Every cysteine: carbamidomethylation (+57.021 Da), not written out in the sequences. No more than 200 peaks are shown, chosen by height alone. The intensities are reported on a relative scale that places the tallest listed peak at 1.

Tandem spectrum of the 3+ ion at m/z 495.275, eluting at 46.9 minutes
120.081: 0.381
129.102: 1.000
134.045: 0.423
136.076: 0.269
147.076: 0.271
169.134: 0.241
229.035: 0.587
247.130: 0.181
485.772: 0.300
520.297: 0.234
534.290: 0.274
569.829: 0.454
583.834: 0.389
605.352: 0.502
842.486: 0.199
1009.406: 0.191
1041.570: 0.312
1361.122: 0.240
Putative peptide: KANQTKEGLPVALD
Posterior probability: 0.90
Modifications: none
Chemical formula: C64H110N18O22
Intensity explained: 24%
Bonds covered: 5 of 13
Protein: RNA transcription, translation and transport factor protein (RTRAF, Q9Y224)
Protein's organism: Homo sapiens
Neutral mass: 1482.803 Da
Residues the ladder does not order: K1-L9
Annotated peaks:
y1: 134.045
y2: 247.130
b9++: 485.772
b10++: 534.290
b11++: 583.834

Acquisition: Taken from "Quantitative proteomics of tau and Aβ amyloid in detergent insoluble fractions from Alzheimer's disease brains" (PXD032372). Organism: Homo sapiens. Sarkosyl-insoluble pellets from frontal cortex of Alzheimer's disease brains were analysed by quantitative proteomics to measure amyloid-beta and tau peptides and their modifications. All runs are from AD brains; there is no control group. Sample details: material: frontal cortex; clinical group: Alzheimer's disease. Digest: Lys-N. Precursors were fragmented using HCD; instrument: Orbitrap Eclipse.